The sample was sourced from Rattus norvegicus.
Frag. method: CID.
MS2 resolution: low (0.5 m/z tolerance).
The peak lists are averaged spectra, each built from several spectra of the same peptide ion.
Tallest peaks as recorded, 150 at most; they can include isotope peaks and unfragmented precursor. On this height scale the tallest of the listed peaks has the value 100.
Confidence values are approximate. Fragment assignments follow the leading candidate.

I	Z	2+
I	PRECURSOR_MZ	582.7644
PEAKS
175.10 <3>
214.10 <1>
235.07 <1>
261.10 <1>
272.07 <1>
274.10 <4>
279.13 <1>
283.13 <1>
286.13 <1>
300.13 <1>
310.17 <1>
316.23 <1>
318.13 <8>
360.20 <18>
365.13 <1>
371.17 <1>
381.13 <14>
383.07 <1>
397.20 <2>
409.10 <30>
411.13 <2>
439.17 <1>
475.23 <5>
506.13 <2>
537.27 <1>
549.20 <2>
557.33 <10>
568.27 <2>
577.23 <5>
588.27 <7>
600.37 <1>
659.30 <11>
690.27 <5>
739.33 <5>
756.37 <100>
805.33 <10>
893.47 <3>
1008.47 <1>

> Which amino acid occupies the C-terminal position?
The residue is arginine (R).

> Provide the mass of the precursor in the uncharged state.
In daltons, 1163.514, from (m/z − 1.00728) × 2.

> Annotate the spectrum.
175.10 = y1 +R; 360.20 = y3 +GQ; 475.23 = y4 +D; 588.27 = y5 +L; 659.30 = y6 +A; 756.37 = y7 +P; 893.47 = y8 +H; 272.07 = b2 +Q(pyro)C(cam); 409.10 = b3 +H; 506.13 = b4 +P; 577.23 = b5 +A; 690.27 = b6 +L; 805.33 = b7 +D; 739.33 = y7-17; 381.13 = a3; 549.20 = a5

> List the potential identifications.
Q(pyro)C(cam)HPALDGQR (confident)

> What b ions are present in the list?
b2, b3, b4, b5, b6 and b7.

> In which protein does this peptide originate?
Insulin-like growth factor-binding protein 4 (Igfbp4, P21744), residues 210 to 219.

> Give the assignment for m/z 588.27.
m/z 588.27 is labelled y5, which refers to the last 5 residues (LDGQR), charge 1+.

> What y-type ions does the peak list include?
y1, y3, y4, y5, y6, y7 and y8.